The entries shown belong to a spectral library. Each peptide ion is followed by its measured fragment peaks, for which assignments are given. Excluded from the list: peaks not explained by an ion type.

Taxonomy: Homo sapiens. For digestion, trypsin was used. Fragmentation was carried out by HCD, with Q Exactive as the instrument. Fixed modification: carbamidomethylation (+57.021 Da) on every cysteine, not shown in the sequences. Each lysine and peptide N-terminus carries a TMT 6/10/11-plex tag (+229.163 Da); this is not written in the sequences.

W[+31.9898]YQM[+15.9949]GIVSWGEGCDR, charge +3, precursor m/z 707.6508
136.076 ... 16 (Imm-Y)
158.092 ... 12 (y1-NH3)
159.092 ... 38 (Imm-W)
175.119 ... 64 (y1)
230.170 ... 43 (tag ion)
373.148 ... 7 (int WGE)
448.240 ... 19 (b1)
490.171 ... 9 (y4-NH3)
507.199 ... 40 (y4)
583.309 ... 18 (a2)
611.304 ... 36 (b2)
636.240 ... 12 (y5)
676.236 ... 8 (y6-NH3)
693.263 ... 72 (y6)
711.366 ... 10 (a3)
739.363 ... 100 (b3)
822.406 ... 10 (b4-CH4SO)
879.343 ... 25 (y7)
879.421 ... 31 (b5-CH4SO)
886.398 ... 22 (b4)
943.421 ... 85 (b5)
948.364 ... 10 (y8-H2O)
966.374 ... 84 (y8)
992.507 ... 15 (b6-CH4SO)
1056.504 ... 22 (b6)
1065.444 ... 73 (y9)
1091.575 ... 10 (b7-CH4SO)
Confidence: strong, 90%

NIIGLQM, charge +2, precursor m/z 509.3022
101.071 ... 9 (Imm-Q)
104.053 ... 4 (Imm-M)
150.058 ... 16 (y1)
230.170 ... 6 (tag ion)
260.107 ... 23 (y2-H2O)
261.091 ... 14 (y2-NH3)
278.117 ... 3 (y2)
316.219 ... 3 (a1)
344.214 ... 28 (b1)
429.304 ... 20 (a2)
457.299 ... 58 (b2)
542.388 ... 5 (a3)
570.383 ... 29 (b3)
627.405 ... 100 (b4)
712.494 ... 11 (a5)
740.489 ... 14 (b5)
868.546 ... 3 (b6)
Confidence: very strong, 99%

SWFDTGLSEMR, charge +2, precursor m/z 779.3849
120.081 ... 21 (Imm-F)
158.092 ... 18 (y1-NH3)
175.119 ... 62 (y1)
230.170 ... 100 (tag ion)
289.133 ... 29 (y2-NH3)
306.159 ... 64 (y2)
317.203 ... 41 (b1)
475.287 ... 19 (a2)
503.283 ... 33 (b2)
650.356 ... 14 (b3)
765.379 ... 45 (b4)
793.389 ... 74 (y7)
908.414 ... 20 (y8)
923.450 ... 40 (b6)
1036.535 ... 14 (b7)
1055.483 ... 17 (y9)
Confidence: very strong, 99%